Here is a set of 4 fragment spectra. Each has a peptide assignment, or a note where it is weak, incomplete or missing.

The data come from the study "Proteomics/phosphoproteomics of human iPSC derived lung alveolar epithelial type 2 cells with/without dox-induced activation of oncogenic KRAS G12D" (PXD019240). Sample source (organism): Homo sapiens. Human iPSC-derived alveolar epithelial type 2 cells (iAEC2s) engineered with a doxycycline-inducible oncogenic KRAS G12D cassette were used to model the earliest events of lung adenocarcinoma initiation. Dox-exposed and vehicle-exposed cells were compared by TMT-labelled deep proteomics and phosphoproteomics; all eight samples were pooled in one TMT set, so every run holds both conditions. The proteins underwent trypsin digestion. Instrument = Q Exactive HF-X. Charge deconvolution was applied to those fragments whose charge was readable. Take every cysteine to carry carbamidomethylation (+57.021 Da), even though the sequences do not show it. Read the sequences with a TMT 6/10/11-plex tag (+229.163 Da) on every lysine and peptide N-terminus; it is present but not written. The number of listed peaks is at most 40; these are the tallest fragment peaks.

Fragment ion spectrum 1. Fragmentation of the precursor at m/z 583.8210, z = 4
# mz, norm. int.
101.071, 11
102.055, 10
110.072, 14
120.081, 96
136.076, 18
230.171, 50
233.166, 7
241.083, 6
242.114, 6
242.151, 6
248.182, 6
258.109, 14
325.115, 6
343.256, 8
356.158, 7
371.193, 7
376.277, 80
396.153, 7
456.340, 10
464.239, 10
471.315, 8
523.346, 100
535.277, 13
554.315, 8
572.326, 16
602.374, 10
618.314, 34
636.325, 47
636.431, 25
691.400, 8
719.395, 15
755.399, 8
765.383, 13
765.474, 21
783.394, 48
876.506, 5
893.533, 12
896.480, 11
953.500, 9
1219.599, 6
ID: M[Oxidation]SATFIGNSTAIQELFK
Assignment confidence: 0.55
Competing matches: MSSTFIGNSTAIQELFK [0.45]
Peak assignments (best match):
imm Q	101.071
imm E	102.055
imm F	120.081
whole tag	230.171
int(IQ)	242.151
int(QE)	258.109
int(IQE)	371.193
y1	376.277
b2	464.239
y2	523.346
b3	535.277
b4-CH4SO	572.326
b4-H2O	618.314
b4	636.325
y3	636.431
b5-CH4SO	719.395
a5	755.399
b5-H2O	765.383
y4	765.474
b5	783.394
y5-NH3	876.506
y5	893.533
b6	896.480
b7	953.500

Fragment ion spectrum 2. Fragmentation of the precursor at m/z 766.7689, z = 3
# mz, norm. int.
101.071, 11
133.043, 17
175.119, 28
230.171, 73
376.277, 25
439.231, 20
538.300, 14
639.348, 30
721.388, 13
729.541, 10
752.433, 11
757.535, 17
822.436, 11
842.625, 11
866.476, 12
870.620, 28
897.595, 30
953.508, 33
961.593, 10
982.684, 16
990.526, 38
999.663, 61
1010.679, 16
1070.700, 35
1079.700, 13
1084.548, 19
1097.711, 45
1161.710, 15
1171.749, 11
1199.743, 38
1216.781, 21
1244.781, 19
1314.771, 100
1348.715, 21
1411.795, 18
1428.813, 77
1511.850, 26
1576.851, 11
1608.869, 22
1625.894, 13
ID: M[Oxidation]KLNISFPATGCQK
Assignment confidence: 0.90
Precursor error: +0.2 ppm
Residues whose order the peaks leave open: M1-N4, I5-S6, P8-A9, G11-Q13
Peak assignments:
imm Q	101.071
imm C(cam)	133.043
whole tag	230.171
y1	376.277
y4	721.388
y5	822.436
b4-CH4SO	897.595
b13-NH3^2+	953.508
b4	961.593
y7	990.526
b5-CH4SO	1010.679
b6-CH4SO	1097.711
b6	1161.710
b7-CH4SO	1244.781

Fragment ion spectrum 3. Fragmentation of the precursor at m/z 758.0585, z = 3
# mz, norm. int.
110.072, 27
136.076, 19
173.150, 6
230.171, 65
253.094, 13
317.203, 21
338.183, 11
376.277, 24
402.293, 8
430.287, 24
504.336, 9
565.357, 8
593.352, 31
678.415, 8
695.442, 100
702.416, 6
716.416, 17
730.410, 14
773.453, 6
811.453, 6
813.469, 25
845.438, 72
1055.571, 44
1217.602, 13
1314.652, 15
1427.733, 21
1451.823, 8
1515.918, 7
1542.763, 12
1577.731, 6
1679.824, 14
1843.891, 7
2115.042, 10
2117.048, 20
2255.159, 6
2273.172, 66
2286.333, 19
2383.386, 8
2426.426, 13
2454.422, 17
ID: SLYHDISGDTSGDYRK
Assignment confidence: 0.99
Precursor error: -0.0 ppm
Residues whose order the peaks leave open: S7-D9, T10-D13, Y14-R15
Peak assignments:
imm H	110.072
imm Y	136.076
whole tag	230.171
int(HD)	253.094
b1	317.203
y1	376.277
a2	402.293
b2	430.287
a3	565.357
b3	593.352
y3-NH3	678.415
y3	695.442
a4	702.416
b4	730.410
b5	845.438
y7	1055.571
b9	1217.602
y10	1314.652
y11	1427.733
y12	1542.763
b13	1577.731
y13	1679.824

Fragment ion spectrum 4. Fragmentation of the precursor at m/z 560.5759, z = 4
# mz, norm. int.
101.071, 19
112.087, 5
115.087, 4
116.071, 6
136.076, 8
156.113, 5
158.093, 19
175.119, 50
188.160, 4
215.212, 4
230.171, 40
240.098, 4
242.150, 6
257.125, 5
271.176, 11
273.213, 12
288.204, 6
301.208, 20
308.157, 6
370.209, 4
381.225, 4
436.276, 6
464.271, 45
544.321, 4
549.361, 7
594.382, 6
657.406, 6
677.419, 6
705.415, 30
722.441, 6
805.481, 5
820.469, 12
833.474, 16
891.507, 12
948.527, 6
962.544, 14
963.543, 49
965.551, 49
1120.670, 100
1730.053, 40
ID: SLESSQTDLKLVAHPR
Assignment confidence: 0.50
Peak assignments:
imm Q	101.071
imm R-NH3	112.087
y1-NH3	158.093
y1	175.119
whole tag	230.171